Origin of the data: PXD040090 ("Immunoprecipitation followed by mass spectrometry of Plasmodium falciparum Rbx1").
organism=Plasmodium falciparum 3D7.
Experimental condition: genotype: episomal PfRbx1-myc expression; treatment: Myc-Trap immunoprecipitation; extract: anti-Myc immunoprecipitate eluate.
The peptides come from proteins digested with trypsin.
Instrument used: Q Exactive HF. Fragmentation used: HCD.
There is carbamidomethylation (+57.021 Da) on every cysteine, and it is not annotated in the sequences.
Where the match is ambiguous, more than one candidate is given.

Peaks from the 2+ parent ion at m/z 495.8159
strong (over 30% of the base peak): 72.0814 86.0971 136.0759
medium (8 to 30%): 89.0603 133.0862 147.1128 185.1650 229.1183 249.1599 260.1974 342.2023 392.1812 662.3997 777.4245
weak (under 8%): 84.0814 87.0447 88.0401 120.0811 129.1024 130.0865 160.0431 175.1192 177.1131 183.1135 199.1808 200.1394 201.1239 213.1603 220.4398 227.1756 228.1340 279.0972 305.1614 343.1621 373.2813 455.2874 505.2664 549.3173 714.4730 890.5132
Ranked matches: {"IDLLYILK": "80%", "LYDLIIIK": "5%"}
More than one peptide fits the precursor and some of the fragments.
Peaks accounted for (first sequence): 147.1128 [y1], 260.1974 [y2], 373.2813 [y3], 229.1183 [b2], 342.2023 [b3], 455.2874 [b4], 129.1024 [y1-H2O], 130.0865 [y1-NH3], 201.1239 [a2], 199.1808 [internal LL-CO], 227.1756 [internal LL], 505.2664 [internal DLLY], 84.0814 [imm. K-NH3], 86.0971 [imm. L/I], 88.0401 [imm. D], 136.0759 [imm. Y]